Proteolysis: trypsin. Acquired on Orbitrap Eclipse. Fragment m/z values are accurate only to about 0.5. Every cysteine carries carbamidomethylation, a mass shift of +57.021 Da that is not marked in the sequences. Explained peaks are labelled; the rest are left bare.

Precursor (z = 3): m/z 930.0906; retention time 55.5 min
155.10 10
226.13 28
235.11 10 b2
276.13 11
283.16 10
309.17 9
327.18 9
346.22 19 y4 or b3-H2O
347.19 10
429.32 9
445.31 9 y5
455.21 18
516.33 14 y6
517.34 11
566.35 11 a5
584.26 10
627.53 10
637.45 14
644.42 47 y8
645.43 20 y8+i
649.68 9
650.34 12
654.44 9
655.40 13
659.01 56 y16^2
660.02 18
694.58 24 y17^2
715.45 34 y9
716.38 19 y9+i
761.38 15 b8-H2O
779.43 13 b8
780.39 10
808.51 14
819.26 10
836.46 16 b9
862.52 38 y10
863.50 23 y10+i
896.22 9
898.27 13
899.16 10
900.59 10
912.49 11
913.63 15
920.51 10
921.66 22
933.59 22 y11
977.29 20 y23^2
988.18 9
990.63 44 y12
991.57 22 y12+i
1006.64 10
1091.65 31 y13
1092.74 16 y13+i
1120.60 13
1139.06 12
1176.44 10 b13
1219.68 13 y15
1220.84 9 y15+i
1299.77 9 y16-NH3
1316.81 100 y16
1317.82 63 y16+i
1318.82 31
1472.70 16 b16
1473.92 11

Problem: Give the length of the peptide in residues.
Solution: A total of 32 residues.

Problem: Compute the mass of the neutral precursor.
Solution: Taking the proton mass 1.00728 off the m/z and then multiplying by 3 gives 2787.250 Da.

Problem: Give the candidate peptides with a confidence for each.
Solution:
  M[Oxidation]SEETGGAGPGEGPQAPGATGAFAGAAVGGGR (prob. 0.99)

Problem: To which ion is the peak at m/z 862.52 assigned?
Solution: Peak at m/z 862.52, assigned y10: the last 10 residues (FAGAAVGGGR), charge 1+.

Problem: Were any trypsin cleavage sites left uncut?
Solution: None present.

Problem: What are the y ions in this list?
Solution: y5, y6, y8, y9, y10, y11, y12, y13, y15, y16, y17 and y23.

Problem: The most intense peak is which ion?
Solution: The ion y16 accounts for m/z 1316.81: the last 16 residues (PGATGAFAGAAVGGGR), charge 1+.